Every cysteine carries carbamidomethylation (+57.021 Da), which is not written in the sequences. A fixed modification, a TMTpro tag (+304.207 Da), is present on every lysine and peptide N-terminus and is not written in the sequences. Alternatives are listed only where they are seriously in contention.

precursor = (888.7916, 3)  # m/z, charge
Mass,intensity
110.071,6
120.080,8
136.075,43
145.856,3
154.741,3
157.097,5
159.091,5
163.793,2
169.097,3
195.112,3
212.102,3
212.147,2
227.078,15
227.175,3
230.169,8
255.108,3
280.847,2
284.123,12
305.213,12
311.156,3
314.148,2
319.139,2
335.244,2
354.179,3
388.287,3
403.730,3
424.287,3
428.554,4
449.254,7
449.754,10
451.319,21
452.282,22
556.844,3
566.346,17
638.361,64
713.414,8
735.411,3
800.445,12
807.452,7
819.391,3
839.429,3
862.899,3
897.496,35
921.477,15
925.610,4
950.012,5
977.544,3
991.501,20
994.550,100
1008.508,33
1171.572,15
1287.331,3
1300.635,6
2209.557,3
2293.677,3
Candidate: FWPADSYQVGTNPPSFDK
Estimated probability: 99%
Modifications: only the fixed ones; Molecular formula: C112[13C]14H180N24[15N]4O35; Mass error: +0.5 ppm; Matched intensity: 76%; Backbone bonds with an ion: 12 of 17; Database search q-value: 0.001; Residues the ladder does not order: A4-D5, Q8-N12
Peak identities:
- 120.080: Imm-F
- 136.075: Imm-Y
- 157.097: internal-VG
- 159.091: Imm-W
- 169.097: internal-PA
- 195.112: internal-PP
- 212.102: internal-NP
- 284.123: internal-PAD
- 305.213: cleaved tag
- 424.287: a1+
- 449.254: y5++
- 451.319: y1+
- 452.282: b1+
- 566.346: y2+
- 638.361: b2+
- 713.414: y3+
- 735.411: b3+
- 800.445: y4+
- 897.496: y5+
- 921.477: b5+
- 994.550: y6+
- 1008.508: b6+
- 1171.572: b7+

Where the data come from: Peptides were produced with trypsin as the protease. Recorded on Orbitrap Exploris 480. Fragment peaks have been charge-reduced to 1+ wherever their charge could be determined.